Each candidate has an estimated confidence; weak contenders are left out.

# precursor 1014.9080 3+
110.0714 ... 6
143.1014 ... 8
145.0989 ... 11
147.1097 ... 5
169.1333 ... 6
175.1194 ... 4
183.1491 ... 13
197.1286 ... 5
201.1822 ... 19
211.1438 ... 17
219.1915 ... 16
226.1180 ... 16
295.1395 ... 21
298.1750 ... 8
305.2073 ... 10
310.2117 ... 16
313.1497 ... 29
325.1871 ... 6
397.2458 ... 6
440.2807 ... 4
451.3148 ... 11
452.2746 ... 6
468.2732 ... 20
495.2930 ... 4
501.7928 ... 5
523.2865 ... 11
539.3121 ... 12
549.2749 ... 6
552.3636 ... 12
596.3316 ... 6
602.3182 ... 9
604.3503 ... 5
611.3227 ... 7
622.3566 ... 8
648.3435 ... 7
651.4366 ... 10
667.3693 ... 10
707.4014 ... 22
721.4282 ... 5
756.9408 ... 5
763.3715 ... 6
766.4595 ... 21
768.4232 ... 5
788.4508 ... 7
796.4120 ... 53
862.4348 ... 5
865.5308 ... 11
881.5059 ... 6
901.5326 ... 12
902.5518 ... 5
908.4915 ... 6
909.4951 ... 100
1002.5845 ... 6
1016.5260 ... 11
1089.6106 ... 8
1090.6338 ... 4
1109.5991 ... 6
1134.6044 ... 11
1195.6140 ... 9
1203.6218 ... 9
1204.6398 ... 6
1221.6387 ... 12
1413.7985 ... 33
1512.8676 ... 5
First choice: (itraq8)-YAGAEIPQSPIVVPVQSHVDVTK(itraq8)
Reliability: confident, 99%
Not ruled out: none
Mods: an iTRAQ 8-plex tag on the N-terminus and an iTRAQ 8-plex tag on K23
Formula: C124[13C]14H224N34[15N]2O40
Calculated monoisotopic mass: 3041.7011 Da
Bonds covered: 17 of 22
From protein: Putative filamin-A isoform X3 (C7M84_021887, A0A423U897)
Residues: 696-718
Observed mass: 3041.702 Da
Residues the ladder does not order: P7-Q8, P10-V12, P14-Q16
Fragment matches: [(110.0714, "Imm-H"), (169.1333, "int VP-CO"), (183.1491, "int IP-CO"), (197.1286, "int VP"), (211.1438, "int IP"), (226.1180, "int PQ"), (295.1395, "int PQS-H2O"), (298.1750, "int SPI"), (310.2117, "int PIV"), (313.1497, "int PQS"), (325.1871, "int PVQ"), (397.2458, "int SPIV"), (440.2807, "a1"), (451.3148, "y1"), (468.2732, "b1"), (501.7928, "y6++"), (523.2865, "int PQSPI"), (539.3121, "b2"), (549.2749, "int PVQSH"), (552.3636, "y2"), (596.3316, "b3"), (622.3566, "int PQSPIV"), (648.3435, "int PVQSHV"), (651.4366, "y3"), (667.3693, "b4"), (707.4014, "y10++"), (756.9408, "y11++"), (766.4595, "y4"), (796.4120, "b5"), (865.5308, "y5"), (881.5059, "a6"), (909.4951, "b6"), (1002.5845, "y6"), (1089.6106, "y7"), (1134.6044, "b8"), (1203.6218, "b9-H2O"), (1221.6387, "b9"), (1413.7985, "y10"), (1512.8676, "y11")]

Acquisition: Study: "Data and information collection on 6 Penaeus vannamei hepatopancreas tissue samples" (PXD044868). The sample under study is from Penaeus vannamei. Sample conditions: material: hepatopancreas; treatment: white spot syndrome virus infection; time: 12 h post infection. The proteins were cleaved with trypsin. Mass spectrometer used: Q Exactive HF.